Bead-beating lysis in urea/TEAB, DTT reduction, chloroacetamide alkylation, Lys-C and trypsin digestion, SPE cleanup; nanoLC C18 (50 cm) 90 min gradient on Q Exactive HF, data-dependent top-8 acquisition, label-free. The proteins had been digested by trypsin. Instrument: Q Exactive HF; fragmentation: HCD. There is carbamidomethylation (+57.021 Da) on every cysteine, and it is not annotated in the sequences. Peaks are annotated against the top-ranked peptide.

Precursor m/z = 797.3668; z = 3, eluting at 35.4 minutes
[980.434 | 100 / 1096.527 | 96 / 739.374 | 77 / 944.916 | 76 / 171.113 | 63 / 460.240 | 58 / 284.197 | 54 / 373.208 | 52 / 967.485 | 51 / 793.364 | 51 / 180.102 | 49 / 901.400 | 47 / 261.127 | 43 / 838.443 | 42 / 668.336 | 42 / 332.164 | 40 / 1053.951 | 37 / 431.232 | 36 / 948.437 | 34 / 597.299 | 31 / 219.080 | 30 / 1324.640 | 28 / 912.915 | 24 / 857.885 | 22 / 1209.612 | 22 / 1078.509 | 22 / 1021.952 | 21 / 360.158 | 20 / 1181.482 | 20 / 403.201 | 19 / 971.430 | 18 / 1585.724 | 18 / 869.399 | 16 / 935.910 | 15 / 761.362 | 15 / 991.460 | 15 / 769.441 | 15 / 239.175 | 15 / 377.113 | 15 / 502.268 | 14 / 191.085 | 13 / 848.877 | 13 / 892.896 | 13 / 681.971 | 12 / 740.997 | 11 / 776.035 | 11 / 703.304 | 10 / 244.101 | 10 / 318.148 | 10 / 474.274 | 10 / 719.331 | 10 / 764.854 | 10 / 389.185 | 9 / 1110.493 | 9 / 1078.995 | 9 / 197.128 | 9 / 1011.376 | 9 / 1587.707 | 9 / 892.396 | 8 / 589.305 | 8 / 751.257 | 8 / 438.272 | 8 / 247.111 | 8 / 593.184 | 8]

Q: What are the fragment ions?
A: {"171.113": "b2", "191.085": "int M(ox)A-CO", "219.080": "int M(ox)A", "261.127": "int LM(ox)", "284.197": "b3", "332.164": "int ALM(ox)", "373.208": "y3", "377.113": "int GGM(ox)D", "403.201": "int ALM(ox)A", "431.232": "b4", "438.272": "b5-CH4SO", "460.240": "y4", "474.274": "a5", "502.268": "b5", "589.305": "b6", "597.299": "y5", "668.336": "y6", "739.374": "y7", "761.362": "y15-CH4SO++", "764.854": "y14++", "776.035": "prec-CH4SO+++", "793.364": "y15++", "838.443": "y8", "848.877": "y16-H2O++", "857.885": "y16++", "869.399": "y17-CH4SO++", "892.396": "y17-H2O++", "892.896": "y17-H2O++ isotope", "901.400": "y17++", "912.915": "y18-CH4SO++", "935.910": "y18-H2O++", "944.916": "y18++", "948.437": "y19-CH4SO++", "967.485": "y9", "971.430": "y19-H2O++", "980.434": "y19++", "1021.952": "y20-CH4SO++", "1053.951": "y20++", "1078.509": "y10-H2O", "1096.527": "y10", "1110.493": "y21++", "1181.482": "b12", "1209.612": "y11", "1324.640": "y12", "1585.724": "y15"}

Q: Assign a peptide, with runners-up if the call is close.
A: VALM(ox)ASSEGGM(ox)DIEEVAAHSPEK
Confidence: 0.99

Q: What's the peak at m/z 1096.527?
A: For m/z 1096.527, the assignment is y10: the last 10 residues (EEVAAHSPEK), charge 1+.

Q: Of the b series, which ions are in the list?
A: b2, b3, b4, b5, b6 and b12.

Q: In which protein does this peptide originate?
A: Succinate--CoA ligase [ADP-forming] subunit beta (sucC, Q0KE75), residues 121 to 143.